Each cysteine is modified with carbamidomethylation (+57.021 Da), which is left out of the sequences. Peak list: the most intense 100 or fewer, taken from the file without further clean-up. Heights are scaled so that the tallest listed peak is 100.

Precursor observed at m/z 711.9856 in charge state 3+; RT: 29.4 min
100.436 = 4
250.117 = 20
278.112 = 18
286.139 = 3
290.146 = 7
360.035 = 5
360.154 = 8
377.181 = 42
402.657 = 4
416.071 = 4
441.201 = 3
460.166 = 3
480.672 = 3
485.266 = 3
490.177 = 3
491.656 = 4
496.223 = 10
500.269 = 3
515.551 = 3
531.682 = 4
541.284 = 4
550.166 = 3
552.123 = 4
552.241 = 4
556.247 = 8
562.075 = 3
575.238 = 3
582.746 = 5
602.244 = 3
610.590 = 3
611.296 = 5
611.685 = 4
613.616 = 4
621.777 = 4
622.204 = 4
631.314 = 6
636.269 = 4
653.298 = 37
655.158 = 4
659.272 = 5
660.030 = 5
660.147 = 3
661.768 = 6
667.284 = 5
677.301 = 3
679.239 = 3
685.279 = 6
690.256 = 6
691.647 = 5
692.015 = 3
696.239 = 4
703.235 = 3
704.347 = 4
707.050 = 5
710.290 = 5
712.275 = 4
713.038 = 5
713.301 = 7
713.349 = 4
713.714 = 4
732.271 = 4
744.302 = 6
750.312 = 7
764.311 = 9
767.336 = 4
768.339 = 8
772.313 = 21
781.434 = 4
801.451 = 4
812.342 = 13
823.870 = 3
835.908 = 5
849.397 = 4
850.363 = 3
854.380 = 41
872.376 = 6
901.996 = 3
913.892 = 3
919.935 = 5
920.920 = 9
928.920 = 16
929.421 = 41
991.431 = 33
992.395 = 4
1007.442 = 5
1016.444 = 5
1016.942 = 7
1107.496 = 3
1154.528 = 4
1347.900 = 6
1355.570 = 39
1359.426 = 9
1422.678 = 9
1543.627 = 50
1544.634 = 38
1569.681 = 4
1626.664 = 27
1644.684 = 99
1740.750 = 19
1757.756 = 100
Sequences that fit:
- NYVLTGMNSYHSNPHEDR: 0.99
PTMs: none; Monoisotopic mass: 2132.9334 Da; Order not fixed by the main ion series: N1-Y2, G6-M7, N8-Y10, H15-E16, D17-R18
Marked peaks: a2 250.117 | b2 278.112 | y2 290.146 | b3-NH3 360.154 | b3 377.181 | y8++ 496.223 | y4 556.247 | b6-NH3 631.314 | y5-NH3 636.269 | y5 653.298 | y6-NH3 750.312 | y6 767.336 | y13++ 772.313 | y7 854.380 | b16-H2O++ 913.892 | y16++ 928.920 | y8 991.431 | y11 1355.570 | y13 1543.627 | y13 isotope 1544.634 | y14-H2O 1626.664 | y14 1644.684 | y15-NH3 1740.750 | y15 1757.756

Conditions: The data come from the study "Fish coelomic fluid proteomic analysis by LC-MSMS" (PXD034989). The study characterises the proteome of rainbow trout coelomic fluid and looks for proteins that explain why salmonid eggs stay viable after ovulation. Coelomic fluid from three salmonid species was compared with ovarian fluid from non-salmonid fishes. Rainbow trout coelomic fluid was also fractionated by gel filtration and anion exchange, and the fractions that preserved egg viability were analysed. Whole fluids stacked on NuPAGE gel and in-gel trypsin digested; HPLC fractions digested in solution. nanoLC on Aurora C18 column with 120 min (fluids) or 40 min (fractions) gradient, timsTOF Pro PASEF DDA. Digest: trypsin. For these measurements the instrument was timsTOF Pro.